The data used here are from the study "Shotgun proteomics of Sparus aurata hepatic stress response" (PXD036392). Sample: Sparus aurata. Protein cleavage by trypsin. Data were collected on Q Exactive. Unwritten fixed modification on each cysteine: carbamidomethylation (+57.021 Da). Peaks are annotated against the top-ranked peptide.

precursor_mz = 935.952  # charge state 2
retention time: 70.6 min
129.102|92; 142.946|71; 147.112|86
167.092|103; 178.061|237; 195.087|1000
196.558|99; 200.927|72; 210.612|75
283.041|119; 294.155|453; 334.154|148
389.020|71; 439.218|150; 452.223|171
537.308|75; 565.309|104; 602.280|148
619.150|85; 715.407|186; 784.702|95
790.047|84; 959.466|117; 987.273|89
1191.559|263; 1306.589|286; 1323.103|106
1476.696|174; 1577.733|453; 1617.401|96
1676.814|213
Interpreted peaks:
ion	m/z
y(6)	715.407
y(8)	959.466
y(10)	1191.559
y(11)	1306.589
y(13)	1476.696
y(14)	1577.733
y(15)	1676.814
b(2)	195.087
b(3)	294.155
b(5)	452.223
b(6)	565.309
a(2)	167.092
Peptide call: GHVTGIDMTEDQLEVAR, probability 0.99
Modifications: none; Formula: C77H127N23O29S; Matched intensity: 64%; Cleavages seen: 8 of 16; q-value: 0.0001; Order taken from the database: G1-H2, M8-T9, E10-D11, Q12-R17